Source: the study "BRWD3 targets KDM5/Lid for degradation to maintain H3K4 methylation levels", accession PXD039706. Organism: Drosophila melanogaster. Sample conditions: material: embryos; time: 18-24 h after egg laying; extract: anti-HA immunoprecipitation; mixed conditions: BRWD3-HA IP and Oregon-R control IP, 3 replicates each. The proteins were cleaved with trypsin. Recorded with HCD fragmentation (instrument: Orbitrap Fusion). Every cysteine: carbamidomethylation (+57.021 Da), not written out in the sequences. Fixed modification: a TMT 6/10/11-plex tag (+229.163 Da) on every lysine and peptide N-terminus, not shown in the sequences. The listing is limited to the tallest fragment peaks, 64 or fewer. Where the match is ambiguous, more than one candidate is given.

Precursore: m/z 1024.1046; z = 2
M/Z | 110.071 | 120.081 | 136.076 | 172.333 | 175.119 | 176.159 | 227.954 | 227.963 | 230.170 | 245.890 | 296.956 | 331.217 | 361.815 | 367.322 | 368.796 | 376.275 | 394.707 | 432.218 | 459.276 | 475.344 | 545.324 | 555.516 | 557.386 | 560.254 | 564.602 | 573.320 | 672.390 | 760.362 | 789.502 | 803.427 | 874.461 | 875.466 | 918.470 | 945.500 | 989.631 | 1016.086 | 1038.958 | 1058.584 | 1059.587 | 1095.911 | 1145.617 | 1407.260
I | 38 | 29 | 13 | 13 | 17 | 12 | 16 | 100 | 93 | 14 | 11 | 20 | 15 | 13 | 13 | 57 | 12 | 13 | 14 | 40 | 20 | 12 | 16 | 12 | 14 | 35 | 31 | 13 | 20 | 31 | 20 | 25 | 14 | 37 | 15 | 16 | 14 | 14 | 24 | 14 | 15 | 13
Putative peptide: TQNVMAALSISNIVK
Certainty: 0.99
Modified residues: only the fixed ones; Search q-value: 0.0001; From protein: T-complex protein 1 subunit alpha (CCT1, P12613); Neutral mass: 2046.195 Da
Fragment annotation: 230.17: cleaved tag, 331.22: b1, 376.28: y1, 459.28: b2, 475.34: y2, 545.32: a3, 573.32: b3, 672.39: b4, 789.50: y5, 803.43: b5, 874.46: b6, 945.50: b7, 1058.58: b8, 1145.62: b9